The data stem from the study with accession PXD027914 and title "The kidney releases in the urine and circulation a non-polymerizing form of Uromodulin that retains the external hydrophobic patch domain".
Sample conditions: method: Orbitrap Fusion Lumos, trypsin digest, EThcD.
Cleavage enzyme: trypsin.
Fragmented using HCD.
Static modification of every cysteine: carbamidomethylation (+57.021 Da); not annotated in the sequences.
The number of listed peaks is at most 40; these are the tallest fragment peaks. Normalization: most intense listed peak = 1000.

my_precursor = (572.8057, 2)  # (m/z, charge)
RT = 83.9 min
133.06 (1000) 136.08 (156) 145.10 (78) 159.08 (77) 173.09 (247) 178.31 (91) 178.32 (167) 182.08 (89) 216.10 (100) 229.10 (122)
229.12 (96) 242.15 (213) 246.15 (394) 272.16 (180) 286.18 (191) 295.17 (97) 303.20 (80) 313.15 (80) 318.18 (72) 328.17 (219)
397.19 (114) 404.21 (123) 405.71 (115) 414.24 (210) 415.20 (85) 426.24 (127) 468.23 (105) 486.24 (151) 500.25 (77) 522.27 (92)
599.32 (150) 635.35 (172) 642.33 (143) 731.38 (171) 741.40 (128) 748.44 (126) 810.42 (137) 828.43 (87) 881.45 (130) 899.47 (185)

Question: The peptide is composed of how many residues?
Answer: Its length is 11 residues.

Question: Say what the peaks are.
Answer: 133.06 (y1+) | 145.10 (a2+) | 159.08 (internal SA) | 173.09 (b2+) | 229.10 (internal PM) | 229.12 (y2-NH3+) | 242.15 (internal LQ) | 246.15 (y2+) | 272.16 (internal SAL) | 286.18 (b3+) | 328.17 (internal PMV) | 404.21 (y4+) | 414.24 (b4+) | 415.20 (internal PMVS) | 486.24 (internal PMVSA) | 599.32 (internal PMVSAL) | 642.33 (b6+) | 731.38 (y7+) | 741.40 (b7+) | 810.42 (b8-H2O+) | 828.43 (b8+) | 881.45 (b9-H2O+) | 899.47 (b9+)

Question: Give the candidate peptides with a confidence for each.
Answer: TALQPMVSALN
Est. probability: 0.99

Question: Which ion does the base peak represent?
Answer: It is y1+ at m/z 133.06: the last residue (N), charge 1+.